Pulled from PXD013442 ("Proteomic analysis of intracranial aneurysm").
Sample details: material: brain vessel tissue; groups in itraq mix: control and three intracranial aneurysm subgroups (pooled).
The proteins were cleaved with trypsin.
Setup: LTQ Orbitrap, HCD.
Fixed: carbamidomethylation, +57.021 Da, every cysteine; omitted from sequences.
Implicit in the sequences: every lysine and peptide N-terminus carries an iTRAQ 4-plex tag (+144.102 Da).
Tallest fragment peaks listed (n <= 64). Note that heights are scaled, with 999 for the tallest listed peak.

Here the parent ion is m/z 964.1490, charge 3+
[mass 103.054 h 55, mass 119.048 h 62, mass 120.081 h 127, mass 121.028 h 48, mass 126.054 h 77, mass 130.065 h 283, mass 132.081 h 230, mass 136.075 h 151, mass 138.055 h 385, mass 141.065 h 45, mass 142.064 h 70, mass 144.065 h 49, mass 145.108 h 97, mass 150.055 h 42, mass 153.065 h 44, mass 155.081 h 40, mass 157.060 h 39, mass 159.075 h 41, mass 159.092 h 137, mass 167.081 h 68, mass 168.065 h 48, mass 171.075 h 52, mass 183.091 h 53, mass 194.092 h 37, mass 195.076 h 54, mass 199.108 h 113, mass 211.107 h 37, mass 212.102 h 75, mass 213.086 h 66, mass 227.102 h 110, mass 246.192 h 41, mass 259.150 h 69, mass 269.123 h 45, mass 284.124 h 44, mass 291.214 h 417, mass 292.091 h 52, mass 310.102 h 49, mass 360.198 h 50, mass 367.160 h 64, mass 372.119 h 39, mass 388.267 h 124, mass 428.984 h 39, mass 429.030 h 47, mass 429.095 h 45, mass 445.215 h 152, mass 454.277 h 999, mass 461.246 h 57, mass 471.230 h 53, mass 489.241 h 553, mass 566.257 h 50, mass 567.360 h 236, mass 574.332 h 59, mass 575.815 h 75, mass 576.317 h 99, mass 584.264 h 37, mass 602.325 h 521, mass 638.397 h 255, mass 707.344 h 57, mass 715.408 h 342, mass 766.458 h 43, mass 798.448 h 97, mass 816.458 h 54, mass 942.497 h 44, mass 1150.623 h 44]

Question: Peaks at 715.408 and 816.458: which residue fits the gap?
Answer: The gap comes to 101.050. The residue that fits is threonine (T), residue mass 101.048.

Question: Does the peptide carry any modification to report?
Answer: Nope.

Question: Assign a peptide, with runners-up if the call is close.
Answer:
* NTEILTGSWSDQTYPEGTQAIYK [99%]

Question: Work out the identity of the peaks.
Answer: y1 = 291.214, y2 = 454.277, y3 = 567.360, y4 = 638.397, y5 = 766.458, y9 = 1150.623, y9++ = 575.815, b1 = 259.150, b2 = 360.198, b3 = 489.241, b4 = 602.325, b5 = 715.408, b6 = 816.458, b3-H2O = 471.230, b6-H2O = 798.448, b8-H2O = 942.497, a3 = 461.246, a4 = 574.332, int. TG-H2O = 141.065, int. TG = 159.075, int. PE-CO = 199.108, int. PE = 227.102, int. PEG = 284.124, int. PEGTQA = 584.264, imm. Y = 136.075, imm. W = 159.092, whole tag = 145.108, y9++ M+1 = 576.317

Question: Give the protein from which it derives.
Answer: Complement factor H (CFH, P08603), residues 29 to 51.

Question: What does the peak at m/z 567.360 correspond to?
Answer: At m/z 567.360 the ion is y3, which denotes the last 3 residues (IYK), charge 1+.